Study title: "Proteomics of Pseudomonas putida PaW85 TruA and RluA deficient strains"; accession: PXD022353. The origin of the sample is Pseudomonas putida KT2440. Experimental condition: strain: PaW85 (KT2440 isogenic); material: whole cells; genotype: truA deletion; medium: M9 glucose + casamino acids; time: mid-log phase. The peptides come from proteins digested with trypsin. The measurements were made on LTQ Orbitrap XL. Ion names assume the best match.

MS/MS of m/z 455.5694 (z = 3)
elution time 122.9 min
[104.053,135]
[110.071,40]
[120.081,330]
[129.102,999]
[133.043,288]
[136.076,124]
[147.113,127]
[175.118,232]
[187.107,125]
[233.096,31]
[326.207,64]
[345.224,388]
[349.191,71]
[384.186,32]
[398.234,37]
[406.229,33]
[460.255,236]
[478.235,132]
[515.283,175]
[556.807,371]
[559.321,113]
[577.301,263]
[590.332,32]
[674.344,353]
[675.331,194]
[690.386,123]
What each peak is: y1-H2O = 129.102, Imm-C(cam) = 133.043, y5 = 577.301, b5 = 515.283, Imm-M = 104.053, y4 = 478.235, y1 = 147.113, y6 = 690.386, y3 = 349.191, b4-H2O = 384.186
Candidates: {"KGDTLC(cam)IVEAMK": 0.99}
Matched intensity: 46%; Bonds covered: 6 of 11; Protein's organism: Pseudomonas putida; Observed mass: 1363.686 Da; Residues whose order the peaks leave open: K1-L5, A10-M11